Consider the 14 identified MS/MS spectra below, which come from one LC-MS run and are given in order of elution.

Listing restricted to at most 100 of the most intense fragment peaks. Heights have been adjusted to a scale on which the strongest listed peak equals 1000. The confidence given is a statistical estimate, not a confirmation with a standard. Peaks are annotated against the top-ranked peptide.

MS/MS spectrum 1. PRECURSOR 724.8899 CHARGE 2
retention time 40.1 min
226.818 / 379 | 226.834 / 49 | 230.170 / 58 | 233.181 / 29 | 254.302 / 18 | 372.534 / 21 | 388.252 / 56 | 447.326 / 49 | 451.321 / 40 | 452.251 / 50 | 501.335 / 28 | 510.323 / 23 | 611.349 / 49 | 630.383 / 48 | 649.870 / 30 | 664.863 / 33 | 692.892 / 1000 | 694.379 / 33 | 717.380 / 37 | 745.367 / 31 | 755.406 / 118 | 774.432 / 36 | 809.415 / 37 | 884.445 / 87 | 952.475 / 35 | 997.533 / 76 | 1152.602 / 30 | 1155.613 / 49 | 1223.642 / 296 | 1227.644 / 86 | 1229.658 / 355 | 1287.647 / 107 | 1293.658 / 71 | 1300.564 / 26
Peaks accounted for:
precursor-64^2+	692.892
y4	755.406
y5	884.445
y6	997.533
b1	452.251
y2	611.349
b3-64	630.383
y1	451.321
b5-64	774.432
b3	694.379
b2-64	501.335
Top candidate: (+304.21)-M(+15.99)IEGSC(+57.02)K(+304.21)
Confidence in the match: high
PTMs: a TMTpro tag on the N-terminus, oxidation on M1, carbamidomethylation on C6 and a TMTpro tag on K7; Precursor error: -0.5 ppm

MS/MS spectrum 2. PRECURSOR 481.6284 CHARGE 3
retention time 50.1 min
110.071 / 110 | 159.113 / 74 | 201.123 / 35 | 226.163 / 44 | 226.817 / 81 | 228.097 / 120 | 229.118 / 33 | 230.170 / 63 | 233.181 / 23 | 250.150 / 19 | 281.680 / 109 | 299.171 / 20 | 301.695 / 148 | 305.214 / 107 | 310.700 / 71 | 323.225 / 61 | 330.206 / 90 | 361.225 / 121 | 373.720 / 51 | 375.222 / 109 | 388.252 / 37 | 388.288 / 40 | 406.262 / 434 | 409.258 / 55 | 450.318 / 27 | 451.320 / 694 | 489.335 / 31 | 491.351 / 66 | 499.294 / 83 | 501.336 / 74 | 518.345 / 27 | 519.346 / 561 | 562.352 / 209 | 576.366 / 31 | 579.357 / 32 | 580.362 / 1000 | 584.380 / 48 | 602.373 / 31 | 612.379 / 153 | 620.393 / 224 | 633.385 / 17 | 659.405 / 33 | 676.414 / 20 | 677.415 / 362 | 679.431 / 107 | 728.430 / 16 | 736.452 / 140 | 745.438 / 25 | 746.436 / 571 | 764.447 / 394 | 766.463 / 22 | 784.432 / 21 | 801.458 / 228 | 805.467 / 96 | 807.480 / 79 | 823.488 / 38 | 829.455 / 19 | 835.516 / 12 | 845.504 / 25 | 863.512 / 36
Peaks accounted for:
y2	580.362
y1	451.320
b5-18	746.436
b2	519.346
b1	406.262
b5	764.447
b4	677.415
b3	620.393
y2-18	562.352
a5	736.452
y2-18^2+	281.680
y4-17^2+	375.222
cleaved tag	305.214
y3	679.431
y5-18	805.467
b2-18	501.336
a2	491.351
y1^2+	226.163
y5	823.488
b6	863.512
int. VE-28	201.123
b4-18	659.405
int. VE	229.118
b6-18	845.504
y4	766.463
a6	835.516
Top candidate: (+304.21)-TITGSVEK(+304.21)
Confidence in the match: very high
PTMs: a TMTpro tag on the N-terminus and a TMTpro tag on K8; Precursor error: -0.3 ppm

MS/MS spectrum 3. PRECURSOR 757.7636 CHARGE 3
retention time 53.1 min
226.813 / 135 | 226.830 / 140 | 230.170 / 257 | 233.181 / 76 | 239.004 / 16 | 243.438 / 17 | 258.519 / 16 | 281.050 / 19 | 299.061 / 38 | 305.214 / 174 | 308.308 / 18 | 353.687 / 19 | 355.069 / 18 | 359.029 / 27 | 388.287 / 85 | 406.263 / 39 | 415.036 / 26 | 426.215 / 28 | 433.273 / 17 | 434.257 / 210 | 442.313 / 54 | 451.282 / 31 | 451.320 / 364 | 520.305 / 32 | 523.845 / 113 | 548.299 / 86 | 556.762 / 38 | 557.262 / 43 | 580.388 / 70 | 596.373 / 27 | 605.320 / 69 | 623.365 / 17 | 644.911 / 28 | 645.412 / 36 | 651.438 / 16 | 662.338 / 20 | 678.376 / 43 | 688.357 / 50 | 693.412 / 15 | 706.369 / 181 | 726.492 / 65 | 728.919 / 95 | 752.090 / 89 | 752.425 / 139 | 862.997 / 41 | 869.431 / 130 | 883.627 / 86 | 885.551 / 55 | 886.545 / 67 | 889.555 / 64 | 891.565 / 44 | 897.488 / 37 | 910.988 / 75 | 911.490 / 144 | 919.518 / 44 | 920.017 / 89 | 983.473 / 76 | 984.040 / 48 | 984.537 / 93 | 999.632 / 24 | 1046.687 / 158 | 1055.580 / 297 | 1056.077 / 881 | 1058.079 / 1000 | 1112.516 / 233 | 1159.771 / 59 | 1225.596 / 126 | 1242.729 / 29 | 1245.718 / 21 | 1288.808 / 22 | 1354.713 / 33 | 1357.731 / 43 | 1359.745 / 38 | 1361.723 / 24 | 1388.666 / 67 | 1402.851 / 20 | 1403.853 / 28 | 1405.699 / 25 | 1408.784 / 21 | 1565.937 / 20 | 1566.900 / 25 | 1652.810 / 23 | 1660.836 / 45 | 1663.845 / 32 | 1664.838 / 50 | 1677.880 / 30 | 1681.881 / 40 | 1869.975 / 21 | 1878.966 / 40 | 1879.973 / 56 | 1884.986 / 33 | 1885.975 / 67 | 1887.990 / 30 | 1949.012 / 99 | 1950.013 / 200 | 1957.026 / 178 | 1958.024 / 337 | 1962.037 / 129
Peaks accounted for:
y1	451.320
b7	1112.516
b1	434.257
b4	706.369
cleaved tag	305.214
y3	1046.687
b10^2+ 13C	911.490
precursor-17^3+ 13C	752.425
b5	869.431
b8	1225.596
y3^2+	523.845
precursor-17^3+	752.090
y10^2+ 13C	920.017
y2	883.627
b2	548.299
b6	983.473
b10^2+	910.988
y4^2+	580.388
b3	605.320
b9	1388.666
y4	1159.771
y2^2+	442.313
b4-18	688.357
y10^2+	919.518
a4	678.376
a1	406.263
y5^2+ 13C	645.412
a2	520.305
y6 13C	1403.853
y5^2+	644.911
y5	1288.808
y6	1402.851
y6-17^2+	693.412
Top candidate: (+304.21)-ENGTYNEIYK(+304.21)K(+304.21)
Confidence in the match: very high
PTMs: a TMTpro tag on the N-terminus, a TMTpro tag on K10 and a TMTpro tag on K11; Precursor error: -1.7 ppm

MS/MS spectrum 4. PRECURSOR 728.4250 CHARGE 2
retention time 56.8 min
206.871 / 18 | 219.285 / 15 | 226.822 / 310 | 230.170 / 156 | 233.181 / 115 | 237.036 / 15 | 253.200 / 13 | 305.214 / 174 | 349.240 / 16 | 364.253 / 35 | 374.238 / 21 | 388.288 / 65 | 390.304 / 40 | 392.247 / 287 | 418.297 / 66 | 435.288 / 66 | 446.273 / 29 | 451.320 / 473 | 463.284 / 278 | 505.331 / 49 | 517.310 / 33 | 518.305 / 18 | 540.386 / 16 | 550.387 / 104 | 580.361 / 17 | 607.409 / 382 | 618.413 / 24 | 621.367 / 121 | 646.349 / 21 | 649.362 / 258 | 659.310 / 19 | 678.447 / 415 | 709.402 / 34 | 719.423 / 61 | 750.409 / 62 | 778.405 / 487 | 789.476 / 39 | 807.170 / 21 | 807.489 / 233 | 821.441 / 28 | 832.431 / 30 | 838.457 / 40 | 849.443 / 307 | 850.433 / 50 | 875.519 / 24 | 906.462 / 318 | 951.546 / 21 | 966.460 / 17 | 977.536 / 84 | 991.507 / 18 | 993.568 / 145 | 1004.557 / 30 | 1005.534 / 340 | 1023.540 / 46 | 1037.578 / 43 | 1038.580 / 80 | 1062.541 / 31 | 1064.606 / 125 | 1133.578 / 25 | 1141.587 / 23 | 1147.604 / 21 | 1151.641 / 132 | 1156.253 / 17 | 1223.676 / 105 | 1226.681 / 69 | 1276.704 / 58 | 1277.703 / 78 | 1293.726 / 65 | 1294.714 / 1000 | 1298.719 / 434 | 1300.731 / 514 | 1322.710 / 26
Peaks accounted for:
b4	778.405
y1	451.320
y4	678.447
y3	607.409
b7	1005.534
b6	906.462
b5	849.443
b1	392.247
b2	463.284
b3	649.362
y5	807.489
cleaved tag	305.214
y6	993.568
y7	1064.606
a3	621.367
y2	550.387
a7	977.536
a2	435.288
a4	750.409
precursor-18^2+	719.423
y5-18	789.476
a1	364.253
Top candidate: (+304.21)-SAWEAGVK(+304.21)
Confidence in the match: very high
PTMs: a TMTpro tag on the N-terminus and a TMTpro tag on K8; Precursor error: -1.7 ppm

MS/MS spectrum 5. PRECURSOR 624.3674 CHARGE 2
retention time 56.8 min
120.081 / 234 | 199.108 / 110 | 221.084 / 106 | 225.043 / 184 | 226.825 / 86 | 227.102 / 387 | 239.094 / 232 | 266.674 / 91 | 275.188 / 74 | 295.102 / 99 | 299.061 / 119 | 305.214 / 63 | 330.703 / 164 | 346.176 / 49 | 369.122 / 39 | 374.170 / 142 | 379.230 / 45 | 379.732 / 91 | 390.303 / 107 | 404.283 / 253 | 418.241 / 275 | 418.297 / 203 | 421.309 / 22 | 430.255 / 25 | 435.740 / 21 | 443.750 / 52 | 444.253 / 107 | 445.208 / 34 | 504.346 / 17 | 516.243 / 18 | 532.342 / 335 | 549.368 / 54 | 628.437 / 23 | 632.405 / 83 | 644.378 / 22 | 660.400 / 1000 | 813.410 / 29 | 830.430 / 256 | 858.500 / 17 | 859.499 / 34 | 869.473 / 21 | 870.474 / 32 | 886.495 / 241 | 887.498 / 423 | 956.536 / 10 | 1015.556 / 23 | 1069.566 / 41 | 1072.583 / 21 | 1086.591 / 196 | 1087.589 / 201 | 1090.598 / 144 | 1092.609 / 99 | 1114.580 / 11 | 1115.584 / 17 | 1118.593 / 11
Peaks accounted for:
y4	418.241
y8	830.430
b1	418.297
a1	390.303
cleaved tag	305.214
y8-17	813.410
b3	628.437
y5-17	516.243
b7-18	956.536
Top candidate: (+304.21)-IPLSDGSVR
Confidence in the match: high
PTMs: a TMTpro tag on the N-terminus; Precursor error: -0.3 ppm

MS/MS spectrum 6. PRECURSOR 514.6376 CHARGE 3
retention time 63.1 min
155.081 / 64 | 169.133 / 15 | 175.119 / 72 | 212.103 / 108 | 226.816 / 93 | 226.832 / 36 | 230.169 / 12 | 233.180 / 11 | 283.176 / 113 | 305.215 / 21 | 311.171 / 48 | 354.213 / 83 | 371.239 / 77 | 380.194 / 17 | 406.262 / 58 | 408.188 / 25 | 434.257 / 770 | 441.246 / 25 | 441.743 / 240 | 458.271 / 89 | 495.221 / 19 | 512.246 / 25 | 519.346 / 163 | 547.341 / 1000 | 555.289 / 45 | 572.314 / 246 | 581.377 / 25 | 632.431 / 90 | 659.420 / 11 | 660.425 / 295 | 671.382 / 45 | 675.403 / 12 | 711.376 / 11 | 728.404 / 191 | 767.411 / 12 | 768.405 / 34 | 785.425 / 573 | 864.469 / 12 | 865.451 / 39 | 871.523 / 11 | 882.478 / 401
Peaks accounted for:
b2	547.341
b1	434.257
y8	785.425
y9	882.478
b3	660.425
y5	572.314
y9^2+	441.743
y7	728.404
a2	519.346
int. PGG	212.103
a3	632.431
y4	458.271
y3-17	354.213
y3	371.239
y1	175.119
int. PG	155.081
a1	406.262
int. PGGV	311.171
y5-17	555.289
y6	671.382
y9-17	865.451
y8-17	768.405
int. PGGVNS	512.246
y4-17	441.246
cleaved tag	305.215
y9-18	864.469
y8-18	767.411
b6	871.523
y7-17	711.376
Top candidate: (+304.21)-ELIPGGVNSPVR
Confidence in the match: very high
PTMs: a TMTpro tag on the N-terminus; Precursor error: +0.8 ppm

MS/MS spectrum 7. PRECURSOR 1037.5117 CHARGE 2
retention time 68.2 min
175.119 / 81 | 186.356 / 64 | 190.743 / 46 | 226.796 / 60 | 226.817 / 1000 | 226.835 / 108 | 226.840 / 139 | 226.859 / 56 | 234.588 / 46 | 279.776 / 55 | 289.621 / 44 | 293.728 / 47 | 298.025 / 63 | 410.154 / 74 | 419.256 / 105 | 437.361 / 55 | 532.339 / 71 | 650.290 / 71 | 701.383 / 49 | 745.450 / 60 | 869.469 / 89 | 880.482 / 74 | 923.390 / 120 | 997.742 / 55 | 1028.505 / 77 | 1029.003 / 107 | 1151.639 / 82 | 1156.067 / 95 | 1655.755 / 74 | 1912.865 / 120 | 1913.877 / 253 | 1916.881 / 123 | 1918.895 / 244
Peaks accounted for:
y8	923.390
precursor-17^2+	1029.003
b1	419.256
b8	1151.639
y1	175.119
precursor-18^2+	1028.505
y15	1655.755
b5	880.482
y5	650.290
b2	532.339
Top candidate: (+304.21)-NLSNFASLGSEC(+57.02)TVDR
Confidence in the match: high
PTMs: a TMTpro tag on the N-terminus and carbamidomethylation on C12; Precursor error: -1.6 ppm

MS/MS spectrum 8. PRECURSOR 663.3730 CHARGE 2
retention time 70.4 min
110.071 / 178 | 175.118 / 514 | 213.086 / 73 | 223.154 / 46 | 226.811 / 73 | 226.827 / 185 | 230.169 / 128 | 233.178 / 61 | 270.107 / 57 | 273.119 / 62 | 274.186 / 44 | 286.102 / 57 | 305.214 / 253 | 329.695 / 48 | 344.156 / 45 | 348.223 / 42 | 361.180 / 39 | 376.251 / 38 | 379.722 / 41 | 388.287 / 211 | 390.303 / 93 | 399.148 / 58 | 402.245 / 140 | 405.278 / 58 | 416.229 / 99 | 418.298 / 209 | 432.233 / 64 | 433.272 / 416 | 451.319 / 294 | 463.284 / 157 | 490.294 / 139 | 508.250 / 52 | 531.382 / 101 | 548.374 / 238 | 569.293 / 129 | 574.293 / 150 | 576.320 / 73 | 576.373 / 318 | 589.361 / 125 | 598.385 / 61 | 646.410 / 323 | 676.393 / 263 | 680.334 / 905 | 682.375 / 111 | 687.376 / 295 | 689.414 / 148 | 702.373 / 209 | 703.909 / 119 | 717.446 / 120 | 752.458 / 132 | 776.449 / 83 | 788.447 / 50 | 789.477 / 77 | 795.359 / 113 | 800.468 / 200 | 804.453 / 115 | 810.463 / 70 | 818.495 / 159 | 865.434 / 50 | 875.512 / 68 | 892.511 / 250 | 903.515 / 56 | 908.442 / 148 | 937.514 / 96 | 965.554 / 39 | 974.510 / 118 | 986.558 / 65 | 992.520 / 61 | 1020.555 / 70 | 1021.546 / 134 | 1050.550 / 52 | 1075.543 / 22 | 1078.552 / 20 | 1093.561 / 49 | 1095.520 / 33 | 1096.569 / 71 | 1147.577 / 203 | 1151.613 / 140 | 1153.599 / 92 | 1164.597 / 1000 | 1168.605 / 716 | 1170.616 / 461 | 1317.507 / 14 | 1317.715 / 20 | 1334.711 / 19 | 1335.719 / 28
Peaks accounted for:
y6	680.334
y1	175.118
b3	646.410
cleaved tag	305.214
b1	418.298
b5-18	800.468
b5	818.495
y8	908.442
b8	1151.613
b4	717.446
y7	795.359
b2	531.382
a1	390.303
y2-17	273.119
y4	508.250
y3-17	344.156
y3	361.180
b6	965.554
Top candidate: (+304.21)-LIDATFADR
Confidence in the match: very high
PTMs: a TMTpro tag on the N-terminus; Precursor error: +0.2 ppm

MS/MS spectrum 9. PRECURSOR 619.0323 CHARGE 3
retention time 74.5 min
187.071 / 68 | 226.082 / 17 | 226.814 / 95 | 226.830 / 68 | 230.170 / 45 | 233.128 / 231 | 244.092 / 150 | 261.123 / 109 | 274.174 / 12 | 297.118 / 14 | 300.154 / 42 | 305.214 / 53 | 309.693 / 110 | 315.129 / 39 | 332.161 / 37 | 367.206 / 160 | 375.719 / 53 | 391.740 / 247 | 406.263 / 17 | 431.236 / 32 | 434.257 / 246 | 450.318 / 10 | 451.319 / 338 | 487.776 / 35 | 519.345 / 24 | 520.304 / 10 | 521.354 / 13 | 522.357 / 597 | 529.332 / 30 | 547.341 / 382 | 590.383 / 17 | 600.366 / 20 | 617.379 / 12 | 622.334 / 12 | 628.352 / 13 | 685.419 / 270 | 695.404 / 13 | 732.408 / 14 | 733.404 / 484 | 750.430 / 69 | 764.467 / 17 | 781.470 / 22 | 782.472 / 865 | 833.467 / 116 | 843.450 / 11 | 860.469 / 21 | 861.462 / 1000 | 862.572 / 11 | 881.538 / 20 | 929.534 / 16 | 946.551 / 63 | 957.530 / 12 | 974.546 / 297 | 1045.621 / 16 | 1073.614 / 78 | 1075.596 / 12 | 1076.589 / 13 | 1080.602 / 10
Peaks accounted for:
b5	861.462
y4	782.472
y2	522.357
b4	733.404
b2	547.341
y1	451.319
b6	974.546
y3	685.419
y4^2+	391.740
b1	434.257
int. PY-28	233.128
int. DQ	244.092
a5	833.467
int. PY	261.123
b7	1073.614
int. AD	187.071
a6	946.551
cleaved tag	305.214
int. LAD	300.154
int. ADQ	315.129
int. PYA	332.161
b2-18	529.332
a2	519.345
b3-18	600.366
y5	881.538
a1	406.263
a3	590.383
y4-18	764.467
a7	1045.621
b5-18	843.450
Top candidate: (+304.21)-ELADQLVPYAK(+304.21)
Confidence in the match: very high
PTMs: a TMTpro tag on the N-terminus and a TMTpro tag on K11; Precursor error: +0.1 ppm

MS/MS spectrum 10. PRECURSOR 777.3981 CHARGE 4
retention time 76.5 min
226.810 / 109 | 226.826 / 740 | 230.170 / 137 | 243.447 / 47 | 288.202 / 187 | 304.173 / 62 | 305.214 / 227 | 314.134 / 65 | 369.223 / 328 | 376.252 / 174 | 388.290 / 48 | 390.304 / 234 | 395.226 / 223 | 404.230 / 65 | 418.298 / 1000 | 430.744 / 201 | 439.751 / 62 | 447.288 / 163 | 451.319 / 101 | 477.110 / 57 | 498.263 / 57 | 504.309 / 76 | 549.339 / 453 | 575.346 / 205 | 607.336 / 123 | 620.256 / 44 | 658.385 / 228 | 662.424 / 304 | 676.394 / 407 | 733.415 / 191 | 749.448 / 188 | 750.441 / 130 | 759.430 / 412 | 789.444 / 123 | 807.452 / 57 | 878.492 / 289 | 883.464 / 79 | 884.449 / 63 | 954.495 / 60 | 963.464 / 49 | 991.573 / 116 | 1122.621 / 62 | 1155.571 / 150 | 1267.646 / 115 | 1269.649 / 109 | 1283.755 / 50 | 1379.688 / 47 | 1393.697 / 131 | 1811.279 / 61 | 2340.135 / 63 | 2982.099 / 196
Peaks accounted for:
y3	369.223
b6	878.492
cleaved tag	305.214
y11	1155.571
b3	607.336
b5-18	789.444
b7	991.573
y8	883.464
b8	1122.621
y9	954.495
y4	498.263
b5	807.452
y13-17	1379.688
Top candidate: (+304.21)-NSTLSALMPSETSSQISNATNGIEPPR
Confidence in the match: high
PTMs: a TMTpro tag on the N-terminus; Precursor error: +1.9 ppm

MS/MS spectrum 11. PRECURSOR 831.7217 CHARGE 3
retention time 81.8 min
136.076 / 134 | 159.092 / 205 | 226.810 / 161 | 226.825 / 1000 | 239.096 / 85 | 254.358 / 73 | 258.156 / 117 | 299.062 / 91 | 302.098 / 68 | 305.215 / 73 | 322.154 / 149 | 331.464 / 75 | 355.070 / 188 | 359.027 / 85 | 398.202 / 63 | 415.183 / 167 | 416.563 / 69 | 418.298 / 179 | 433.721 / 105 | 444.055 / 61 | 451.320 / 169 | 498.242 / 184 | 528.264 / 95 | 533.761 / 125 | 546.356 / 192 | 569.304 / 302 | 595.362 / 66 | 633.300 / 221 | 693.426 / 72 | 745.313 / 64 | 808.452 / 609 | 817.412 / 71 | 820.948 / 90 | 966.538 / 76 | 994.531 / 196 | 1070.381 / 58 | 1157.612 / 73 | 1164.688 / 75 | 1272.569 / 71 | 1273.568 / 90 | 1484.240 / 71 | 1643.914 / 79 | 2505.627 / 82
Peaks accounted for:
b4	808.452
y5-64	569.304
y5	633.300
imm. W	159.092
b5	994.531
b2	546.356
b1	418.298
y2	322.154
imm. Y	136.076
y2-64	258.156
y12-64 13C	1273.568
a5	966.538
cleaved tag	305.215
b3	693.426
y12-64	1272.569
Top candidate: (+304.21)-IQFDWYPTSDSTDPVDM(+15.99)R
Confidence in the match: high
PTMs: a TMTpro tag on the N-terminus and oxidation on M17; Precursor error: -2.3 ppm

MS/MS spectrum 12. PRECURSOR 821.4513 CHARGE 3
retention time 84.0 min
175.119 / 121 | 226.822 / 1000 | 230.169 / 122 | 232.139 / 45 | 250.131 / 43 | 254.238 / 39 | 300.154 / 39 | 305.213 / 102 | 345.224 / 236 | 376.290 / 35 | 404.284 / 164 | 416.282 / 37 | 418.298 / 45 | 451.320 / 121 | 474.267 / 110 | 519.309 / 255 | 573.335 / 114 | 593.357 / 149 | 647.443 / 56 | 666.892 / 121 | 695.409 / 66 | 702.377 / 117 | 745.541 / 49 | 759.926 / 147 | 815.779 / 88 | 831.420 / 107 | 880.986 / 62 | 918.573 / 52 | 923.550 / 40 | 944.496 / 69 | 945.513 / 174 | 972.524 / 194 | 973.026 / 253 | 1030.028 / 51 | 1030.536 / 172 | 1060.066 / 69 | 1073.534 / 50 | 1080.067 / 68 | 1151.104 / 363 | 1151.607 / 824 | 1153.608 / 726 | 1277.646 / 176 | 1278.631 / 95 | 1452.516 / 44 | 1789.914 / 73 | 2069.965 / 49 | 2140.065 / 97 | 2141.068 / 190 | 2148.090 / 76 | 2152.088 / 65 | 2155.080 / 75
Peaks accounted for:
b2	519.309
y14^2+ 13C	973.026
y3	345.224
y14^2+	972.524
y11	1277.646
b11^2+	945.513
b1	404.284
b5^2+	593.357
b8^2+	759.926
y1	175.119
b6^2+	666.892
y6	702.377
y5	573.335
y4	474.267
y7	831.420
cleaved tag	305.213
precursor-17^3+	815.779
y8	944.496
b7^2+	695.409
b10^2+	880.986
y15^2+	1030.028
y9	1073.534
y2	232.139
int. GEI	300.154
a1	376.290
Top candidate: (+304.21)-VDFSK(+304.21)FGEIEEVELGR
Confidence in the match: very high
PTMs: a TMTpro tag on the N-terminus and a TMTpro tag on K5; Precursor error: -1.2 ppm

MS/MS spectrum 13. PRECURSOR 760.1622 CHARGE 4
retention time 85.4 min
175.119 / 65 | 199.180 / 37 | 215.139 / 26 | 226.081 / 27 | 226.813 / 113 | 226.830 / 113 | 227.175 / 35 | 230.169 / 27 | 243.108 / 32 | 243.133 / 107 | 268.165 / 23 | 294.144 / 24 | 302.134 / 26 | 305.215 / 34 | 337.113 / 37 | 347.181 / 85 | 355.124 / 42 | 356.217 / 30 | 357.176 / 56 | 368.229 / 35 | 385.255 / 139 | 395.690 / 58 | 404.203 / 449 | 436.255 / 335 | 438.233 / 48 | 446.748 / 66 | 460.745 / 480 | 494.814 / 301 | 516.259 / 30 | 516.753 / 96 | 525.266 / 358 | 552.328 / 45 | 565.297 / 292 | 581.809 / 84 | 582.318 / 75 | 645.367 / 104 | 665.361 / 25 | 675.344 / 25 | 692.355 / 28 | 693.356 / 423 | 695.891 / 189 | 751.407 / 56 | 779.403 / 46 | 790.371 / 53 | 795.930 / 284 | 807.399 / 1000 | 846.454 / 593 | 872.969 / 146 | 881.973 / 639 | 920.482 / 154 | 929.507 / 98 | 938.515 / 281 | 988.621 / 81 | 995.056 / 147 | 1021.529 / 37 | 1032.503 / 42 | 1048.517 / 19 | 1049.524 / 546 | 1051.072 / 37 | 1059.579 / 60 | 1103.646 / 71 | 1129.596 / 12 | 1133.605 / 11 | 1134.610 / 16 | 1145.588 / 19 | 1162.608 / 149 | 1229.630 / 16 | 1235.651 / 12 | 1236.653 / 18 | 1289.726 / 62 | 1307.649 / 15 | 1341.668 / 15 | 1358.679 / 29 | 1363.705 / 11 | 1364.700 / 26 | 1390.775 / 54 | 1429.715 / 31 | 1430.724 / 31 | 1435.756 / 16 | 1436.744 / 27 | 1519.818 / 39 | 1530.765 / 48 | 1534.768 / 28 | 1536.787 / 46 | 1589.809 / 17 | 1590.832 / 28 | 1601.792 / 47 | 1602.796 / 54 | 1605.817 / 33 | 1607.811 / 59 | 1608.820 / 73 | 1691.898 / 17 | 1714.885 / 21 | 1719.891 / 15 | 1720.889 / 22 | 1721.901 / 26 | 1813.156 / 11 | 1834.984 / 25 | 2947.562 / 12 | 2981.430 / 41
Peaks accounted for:
b4	807.399
y13^2+	881.973
y12^2+	846.454
b6	1049.524
b3	693.356
b1	436.255
y6^2+	494.814
b2	565.297
y11^2+	795.930
y14^2+	938.515
y9^2+	695.891
b5	920.482
b7	1162.608
y15^2+	995.056
y13-18^2+	872.969
y3	385.255
int. LE	243.133
y8^2+	645.367
y14-18^2+	929.507
y6	988.621
y7	1103.646
y1	175.119
y8	1289.726
y16^2+	1059.579
y10-18^2+	751.407
int. NLE	357.176
y9	1390.775
b4-17	790.371
a4	779.403
y7^2+	552.328
b6-17	1032.503
y10	1519.818
int. LL-28	199.180
a6	1021.529
y16-17^2+	1051.072
y3-17	368.229
int. LL	227.175
cleaved tag	305.215
int. QN	243.108
int. LEL	356.217
int. LE-28	215.139
int. TAE	302.134
b3-18	675.344
a3	665.361
b7-17	1145.588
y12	1691.898
a7	1134.610
Top candidate: (+304.21)-MEQNLELLATAETWDNGK(+304.21)PIR
Confidence in the match: very high
PTMs: a TMTpro tag on the N-terminus and a TMTpro tag on K18; Precursor error: -0.1 ppm

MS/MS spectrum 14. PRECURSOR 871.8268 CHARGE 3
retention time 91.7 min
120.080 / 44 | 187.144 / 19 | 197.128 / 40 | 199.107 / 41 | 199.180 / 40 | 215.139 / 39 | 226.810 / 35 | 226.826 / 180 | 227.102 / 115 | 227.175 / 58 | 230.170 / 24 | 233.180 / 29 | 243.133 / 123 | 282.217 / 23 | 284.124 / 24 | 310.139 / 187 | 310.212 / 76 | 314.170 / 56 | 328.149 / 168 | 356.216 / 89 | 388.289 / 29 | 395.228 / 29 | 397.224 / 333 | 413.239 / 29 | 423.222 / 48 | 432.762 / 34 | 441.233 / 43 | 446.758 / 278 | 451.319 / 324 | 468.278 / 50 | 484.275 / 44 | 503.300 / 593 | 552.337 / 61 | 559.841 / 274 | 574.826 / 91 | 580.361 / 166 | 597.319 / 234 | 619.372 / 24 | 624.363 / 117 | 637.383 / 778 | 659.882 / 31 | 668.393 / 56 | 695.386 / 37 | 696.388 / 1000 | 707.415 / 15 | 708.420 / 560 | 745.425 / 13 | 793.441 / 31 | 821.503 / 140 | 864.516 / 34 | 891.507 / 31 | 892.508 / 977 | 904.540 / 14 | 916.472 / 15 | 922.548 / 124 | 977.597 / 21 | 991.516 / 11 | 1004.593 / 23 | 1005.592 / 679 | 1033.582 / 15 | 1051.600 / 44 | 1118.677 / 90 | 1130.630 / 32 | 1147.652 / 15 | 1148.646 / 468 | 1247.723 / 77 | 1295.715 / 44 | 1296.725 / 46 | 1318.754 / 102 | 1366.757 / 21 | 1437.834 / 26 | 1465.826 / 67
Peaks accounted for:
b3	696.388
b5	892.508
y3	637.383
b6	1005.592
y4	708.420
y8	1148.646
y1	451.319
b2	597.319
int. PET-18	310.139
int. PET	328.149
y2	580.361
y5	821.503
y6	922.548
int. IE	243.133
int. PE	227.102
b9	1318.754
y8^2+	574.826
b7	1118.677
int. IIE	356.216
b8	1247.723
int. PVI	310.212
b10	1465.826
int. PVIIE	552.337
int. II	227.175
a3	668.393
int. IEA	314.170
b1	468.278
y9 13C	1296.725
y7	1051.600
imm. F	120.080
y9	1295.715
int. PETL	441.233
int. PE-28	199.107
int. II-28	199.180
int. VP	197.128
int. TL	215.139
a5	864.516
y8-18	1130.630
b4	793.441
a10	1437.834
y3-18	619.372
a6	977.597
y10	1366.757
int. TL-28	187.144
y7-18	1033.582
y6-18	904.540
Top candidate: (+304.21)-YEVPVIIEAFPETLAGEK(+304.21)
Confidence in the match: very high
PTMs: a TMTpro tag on the N-terminus and a TMTpro tag on K18; Precursor error: -0.5 ppm

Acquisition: Digestion of the proteins employed trypsin. Analysis was carried out on Orbitrap Fusion Lumos.